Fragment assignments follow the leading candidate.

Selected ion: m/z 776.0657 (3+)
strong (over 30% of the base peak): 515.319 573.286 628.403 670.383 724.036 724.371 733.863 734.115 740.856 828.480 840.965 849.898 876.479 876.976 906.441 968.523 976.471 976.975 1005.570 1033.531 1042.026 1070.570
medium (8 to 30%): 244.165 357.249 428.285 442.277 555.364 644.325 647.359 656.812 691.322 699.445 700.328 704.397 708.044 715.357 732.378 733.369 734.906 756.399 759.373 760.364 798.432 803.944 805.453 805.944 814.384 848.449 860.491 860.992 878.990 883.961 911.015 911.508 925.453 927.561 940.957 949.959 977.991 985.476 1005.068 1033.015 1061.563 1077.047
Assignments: y2 at 244.165, y3 at 357.249, y4 at 428.285, y5 at 515.319, y6 at 628.403, y7 at 699.445, y8 at 828.480, y9 at 927.561, y13^2 at 647.359, y16^2 at 803.944, y17^2 at 860.491, y18^2 at 911.015, y19^2 at 968.523, y21^2 at 1070.570, b13^2 at 656.812, b14^2 at 700.328, b16^2 at 814.384, b17^2 at 849.898, b18^2 at 906.441, b19^2 at 949.959, b20^2 at 985.476, b21^2 at 1042.026, y20-NH3^2 at 1033.531, y21-H2O^2 at 1061.563, b14-H2O^2 at 691.322, b15-H2O^2 at 740.856, b19-H2O^2 at 940.957, b20-H2O^2 at 976.471, b20-NH3^2 at 976.975, b21-H2O^2 at 1033.015, y17^2+i at 860.992
Plausible peptides:
  DAGFDTLQ[Deamidated]AIAHASVEAISALPK (90%)
PTMs: deamidation on Q8; Molecular formula: C103H164N26O35; Monoisotopic mass: 2325.1852 Da; Backbone bonds with an ion: 15 of 22; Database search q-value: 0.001; Order taken from the database: D1-A2, G3-F4, Q8-I10, A11-A13, P22-K23

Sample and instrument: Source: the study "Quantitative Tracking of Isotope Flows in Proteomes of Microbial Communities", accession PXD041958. Conditions of this sample: organism: acid mine drainage microbial community; material: biofilm; time: time point 0; setting: laboratory bioreactor, 40 °C, aerobic. Protease: trypsin. Precursors were fragmented using CID; instrument: LTQ Orbitrap Velos.